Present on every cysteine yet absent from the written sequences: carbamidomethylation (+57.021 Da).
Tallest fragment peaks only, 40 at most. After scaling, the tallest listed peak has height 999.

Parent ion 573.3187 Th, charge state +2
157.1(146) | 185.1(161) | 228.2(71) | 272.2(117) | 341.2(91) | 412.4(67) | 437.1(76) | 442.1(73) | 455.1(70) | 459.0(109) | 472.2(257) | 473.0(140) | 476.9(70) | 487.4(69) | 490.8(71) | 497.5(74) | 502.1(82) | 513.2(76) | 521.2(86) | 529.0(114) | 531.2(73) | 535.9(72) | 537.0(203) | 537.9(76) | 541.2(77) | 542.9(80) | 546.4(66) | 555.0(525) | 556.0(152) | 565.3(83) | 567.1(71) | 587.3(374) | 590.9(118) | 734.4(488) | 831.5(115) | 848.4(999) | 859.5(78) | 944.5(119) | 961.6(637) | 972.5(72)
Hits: {"ALLNFDSLPR": 0.99}
Modified residues: none; Theoretical neutral mass: 1144.6241 Da; Error: -1.1 ppm; Matched intensity: 58%; Precursor neutral mass: 1144.623 Da; Order not shown by the fragments: A1-L2, S7-L8, P9-R10
Peak labels: 157.1 a2 or y1-H2O | 185.1 b2 | 272.2 y2 | 412.4 b4 | 472.2 y4 | 529.0 y9-H2O++ | 541.2 b5-H2O | 565.3 p-NH3++ | 587.3 y5 | 734.4 y6 | 831.5 y7-NH3 | 848.4 y7 | 944.5 y8-NH3 | 961.6 y8

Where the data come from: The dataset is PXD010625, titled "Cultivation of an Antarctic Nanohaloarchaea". Experimental condition: run type: fraction series; organism: Candidatus Nanohaloarchaeum antarcticus with Halorubrum lacusprofundi (enrichment co-culture); material: cells (whole cell protein extract); extract: SDS-PAGE gel slice, in-gel trypsin digest; fraction: gel slice 95-175 kDa. Digestion protease: trypsin. The spectra were recorded on Orbitrap Fusion Lumos. Fragment tolerance: 0.5 m/z.